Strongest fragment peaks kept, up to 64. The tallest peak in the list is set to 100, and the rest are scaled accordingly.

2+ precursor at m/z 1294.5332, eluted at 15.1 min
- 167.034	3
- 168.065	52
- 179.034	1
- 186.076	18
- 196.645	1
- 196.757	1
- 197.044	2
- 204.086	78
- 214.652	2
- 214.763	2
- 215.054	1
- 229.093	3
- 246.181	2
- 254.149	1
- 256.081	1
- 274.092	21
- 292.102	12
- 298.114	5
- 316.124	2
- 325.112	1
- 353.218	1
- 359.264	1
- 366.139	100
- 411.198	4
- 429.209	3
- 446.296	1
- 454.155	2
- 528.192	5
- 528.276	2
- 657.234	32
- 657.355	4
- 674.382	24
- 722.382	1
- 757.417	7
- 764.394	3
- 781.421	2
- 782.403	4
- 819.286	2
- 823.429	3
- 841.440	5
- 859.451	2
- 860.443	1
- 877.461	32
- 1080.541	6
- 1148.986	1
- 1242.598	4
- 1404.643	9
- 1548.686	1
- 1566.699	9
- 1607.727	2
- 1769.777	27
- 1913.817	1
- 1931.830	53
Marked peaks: 168.07 ox HexNAc-2H2O, 186.08 ox HexNAc-H2O, 204.09 ox HexNAc, 229.09 b(3), 246.18 y(2), 274.09 ox NeuAc-H2O, 292.10 ox NeuAc, 366.14 ox HexHexNAc, 411.20 b(5)-H2O, 429.21 b(5), 446.30 y(4), 528.19 ox Hex2HexNAc, 528.28 b(6), 657.23 ox HexHexNAcNeuAc, 674.38 Y0, 877.46 Y1, 1080.54 Y2, 1242.60 Y3, 1404.64 Y4, 1566.70 Y5
Best match: GGN[Glycan:HexNAc4Hex5NeuAc1]LSVK (prob. 90%)
Modifications: an N-glycan of composition HexNAc4Hex5NeuAc1 on N3
Chemical formula: C101H170N14O63
Monoisotopic mass: 2587.0529 Da
Mass error: -0.4 ppm
Explained intensity: 74%
Bonds covered: 3 of 6
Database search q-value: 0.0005
Measured neutral mass: 2587.052 Da
Stretches of unproven order: G1-N3, L4-S5

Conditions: The digest was prepared with trypsin. Fragmentation by HCD.